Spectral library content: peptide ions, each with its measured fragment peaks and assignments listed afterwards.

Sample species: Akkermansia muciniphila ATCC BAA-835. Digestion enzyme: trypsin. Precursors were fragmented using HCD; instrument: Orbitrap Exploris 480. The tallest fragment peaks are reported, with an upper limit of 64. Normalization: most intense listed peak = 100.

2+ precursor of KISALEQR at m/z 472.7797
<peaks>
#1 101.0709	3% immonium Q
#2 101.1073	4% a(1)
#3 102.0550	2% immonium E
#4 104.0164	3%
#5 110.0713	4%
#6 129.1021	67%
#7 130.0320	2%
#8 130.0864	3%
#9 147.0585	5%
#10 147.1125	5%
#11 155.1177	2%
#12 157.1334	8%
#13 173.1284	10%
#14 175.1193	9% y(1)
#15 182.1284	2%
#16 183.1126	5%
#17 185.1287	6%
#18 185.1645	5%
#19 197.1647	10%
#20 200.1390	3%
#21 201.1234	3%
#22 214.1905	3% a(2)
#23 224.1752	3% b(2)-18
#24 226.1187	2%
#25 242.1855	3% b(2)
#26 254.1495	3% int ISA-18
#27 272.1611	3% int ISA
#28 286.1529	3% y(2)-17
#29 303.1772	10% y(2)
#30 385.2316	6%
#31 412.2245	3%
#32 416.2511	7%
#33 432.2190	3% y(3)
#34 442.7754	3%
#35 449.7360	3%
#36 455.2295	2%
#37 456.2561	4%
#38 463.7337	8%
#39 464.2536	6%
#40 464.7677	2%
#41 466.5756	2%
#42 493.7552	4%
#43 494.2722	2%
#44 545.3015	6% y(4)
#45 558.3254	8%
#46 559.3271	12%
#47 571.3129	4%
#48 594.8023	2%
#49 616.3481	8% y(5)
#50 672.4074	4%
#51 684.3983	3%
#52 685.3712	3% y(6)-18
#53 701.3758	2%
#54 703.3729	100% y(6)
#55 733.3472	11%
#56 744.3478	2%
#57 758.4424	3%
#58 759.4443	13%
#59 769.4552	4%
#60 812.4556	2%
#61 816.4584	38% y(7)
#62 826.4426	4%
#63 830.4813	7%
#64 831.5045	2%
</peaks>
Conf.: 99%

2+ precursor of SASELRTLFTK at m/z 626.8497
<peaks>
#1 101.0708	19%
#2 104.0528	68%
#3 110.0714	21%
#4 120.0808	77% immonium F
#5 129.1022	100% y(1)-18
#6 130.0861	24% y(1)-17
#7 131.0815	39% a(2)
#8 136.0757	18%
#9 147.1126	53% y(1)
#10 159.0764	30% b(2)
#11 175.1189	41%
#12 206.0997	36%
#13 214.1185	70%
#14 248.1606	45% y(2)
#15 249.1589	14%
#16 251.1212	96%
#17 274.1875	36%
#18 327.2041	18%
#19 395.2302	19% y(3)
#20 422.7350	85%
#21 439.2683	27%
#22 547.8149	30% y(9)^2
#23 558.2953	18%
#24 559.2923	22%
#25 570.3282	20%
#26 583.3347	14% y(10)^2
#27 600.8378	40%
#28 609.3679	18%
#29 617.8435	37% p-18^2
#30 624.0185	13%
#31 658.3556	24%
#32 662.3630	14%
#33 691.3286	18%
#34 699.3722	16%
#35 714.8937	58%
#36 724.0531	27%
#37 737.3836	17%
#38 743.0600	63%
#39 743.3954	58%
#40 778.9401	51%
#41 791.3749	20%
#42 792.0984	18%
#43 792.3884	51%
#44 793.3799	37%
#45 813.4452	14%
#46 830.4793	14% a(8)
#47 835.4877	46%
#48 844.4629	21%
#49 858.4684	40% b(8)
#50 878.5543	18% y(7)
#51 900.0060	38%
#52 924.4209	28%
#53 925.4183	49%
#54 935.5225	44%
#55 977.5389	32% a(9)
#56 993.0368	48%
#57 1005.5374	74% b(9)
#58 1037.4995	14%
#59 1038.5040	33%
#60 1062.5704	14%
#61 1078.5906	17% a(10)
#62 1088.5786	15% b(10)-18
#63 1094.6219	38% y(9)
#64 1106.5852	36% b(10)
</peaks>
Conf.: 99%

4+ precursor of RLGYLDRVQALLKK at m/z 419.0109
<peaks>
#1 101.0710	7% immonium Q
#2 121.6023	4%
#3 129.1021	76% y(1)-18
#4 130.0861	11% y(1)-17
#5 136.0755	80% immonium Y
#6 147.1128	19% y(1)
#7 175.1189	13%
#8 193.0961	4%
#9 231.6443	4%
#10 242.1857	14% int LK
#11 251.1917	3% y(4)^2
#12 257.1971	5% y(2)-18
#13 258.1817	3% y(2)-17
#14 270.1914	9% b(2)
#15 275.2072	23% y(2)
#16 299.2188	6% a(3)
#17 327.2135	80% b(3)
#18 362.2162	4%
#19 388.2911	33% y(3)
#20 395.2565	5% y(10)^3
#21 401.2267	4%
#22 402.2149	5%
#23 404.7602	10%
#24 414.7545	8% p-17^4
#25 415.0041	10% p-17^4 iso1
#26 437.7483	22% b(7)^2
#27 462.2818	32% a(4)
#28 471.2680	10%
#29 471.7885	3%
#30 473.2869	6%
#31 478.3250	11% y(8)^2
#32 487.2821	19% b(8)^2
#33 490.2769	100% b(4)
#34 495.7961	15%
#35 499.2617	5% int DRVQ
#36 501.3765	15% y(4)
#37 515.6478	5%
#38 526.8311	4% y(9)-18^2
#39 527.3265	14% y(9)-17^2
#40 535.8371	88% y(9)^2
#41 537.3155	9%
#42 551.3115	45% b(9)^2
#43 564.3173	7%
#44 570.2953	4%
#45 572.4147	10% y(5)
#46 572.8322	44%
#47 578.3151	10% b(10)-17^2
#48 583.8661	8% y(10)-17^2
#49 586.8301	51% b(10)^2
#50 592.3794	49% y(10)^2
#51 612.3458	3%
#52 629.3776	5%
#53 643.3738	11% b(11)^2
#54 673.9079	3% y(11)^2
#55 683.3801	12%
#56 699.9127	4% b(12)^2
#57 718.3854	4% b(6)
#58 768.4748	5%
#59 779.4370	3%
#60 796.4659	23%
#61 881.5603	3%
#62 909.5541	12%
#63 924.5669	8%
#64 1037.6387	6%
</peaks>
Conf.: 99%

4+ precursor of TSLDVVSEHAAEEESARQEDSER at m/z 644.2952
<peaks>
#1 110.0712	20% immonium H
#2 116.0705	13%
#3 117.1019	6%
#4 129.1021	19%
#5 143.0814	13% int AA
#6 161.0920	70% a(2)
#7 171.0761	8% b(2)-18
#8 171.1490	7%
#9 173.1283	20% int SL-28
#10 175.1189	18% y(1)
#11 187.1075	16% int VS
#12 189.0869	52% b(2)
#13 201.1237	13% int SL
#14 215.1028	16% int DV
#15 228.1344	13%
#16 229.1172	13% int LD
#17 260.1970	11%
#18 284.1603	14% b(3)-18
#19 286.1393	9%
#20 316.1501	16% int SLD
#21 328.1870	16% int LDV
#22 385.2089	13%
#23 391.1932	28% y(3)
#24 399.2241	10%
#25 415.2179	9% int SLDV
#26 417.1986	10% b(4)
#27 430.3002	11%
#28 487.3015	13%
#29 539.2487	12% y(9)^2
#30 558.3399	13%
#31 581.9224	32% y(15)^3
#32 603.7714	9% y(10)^2
#33 628.7859	9%
#34 629.0372	6%
#35 640.0721	6%
#36 640.3231	8%
#37 646.3751	10%
#38 653.9476	48% y(17)^3
#39 668.2922	15% y(11)^2
#40 686.9709	73% y(18)^3
#41 719.9933	48% y(19)^3
#42 732.8124	14% y(12)^2
#43 752.6619	8%
#44 758.3345	87% y(20)^3
#45 768.3328	47% y(13)^2
#46 794.9061	6%
#47 796.0346	64% y(21)^3
#48 797.4440	15%
#49 803.8506	67% y(14)^2
#50 819.3751	6% b(16)-18^2
#51 825.0454	25% y(22)^3
#52 851.9115	23%
#53 852.4149	33%
#54 863.4315	8%
#55 872.3813	57% y(15)^2
#56 907.4349	8%
#57 936.9023	23% y(16)^2
#58 971.9138	7% y(17)-17^2
#59 980.4167	100% y(17)^2
#60 1029.9556	37% y(18)^2
#61 1079.9865	7%
#62 1137.0031	8% y(20)^2
#63 1163.5808	8%
#64 1164.6055	6%
</peaks>
Conf.: 99%